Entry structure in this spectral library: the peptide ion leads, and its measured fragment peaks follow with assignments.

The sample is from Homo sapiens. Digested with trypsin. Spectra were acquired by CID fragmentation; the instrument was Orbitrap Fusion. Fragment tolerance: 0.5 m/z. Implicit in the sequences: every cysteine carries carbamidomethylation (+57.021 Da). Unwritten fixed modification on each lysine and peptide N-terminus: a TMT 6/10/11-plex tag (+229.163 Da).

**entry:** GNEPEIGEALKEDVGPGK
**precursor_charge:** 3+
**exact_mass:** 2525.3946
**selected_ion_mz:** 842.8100
idx	mass/charge	I	label
1	376.30	9	y1
2	530.31	26	y3 or b3
3	531.24	9
4	587.34	23	y4
5	686.40	38	y5
6	687.55	19	y5 iso1
7	730.37	23
8	736.70	21	y10(2+)
9	756.27	8	b5
10	790.15	9	b11-H2O(2+)
11	791.55	11
12	799.25	23	b11(2+)
13	801.34	11	y6
14	802.42	10
15	808.05	26
16	811.07	11
17	815.44	22
18	816.78	26
19	820.10	19
20	822.18	14
21	824.64	9
22	863.76	16	b12(2+)
23	885.88	12	y13(2+)
24	899.11	11
25	899.84	16
26	921.40	100	b13(2+)
27	930.41	12	y7
28	970.43	17	b14(2+)
29	971.27	12
30	998.61	17
31	999.23	34	y15(2+) or b15(2+)
32	999.97	23
33	1055.17	12
34	1093.06	13
35	1149.27	14
36	1175.81	11
37	1176.73	12
38	1184.68	71
39	1185.36	36
40	1186.23	11
//
Posterior probability: 99%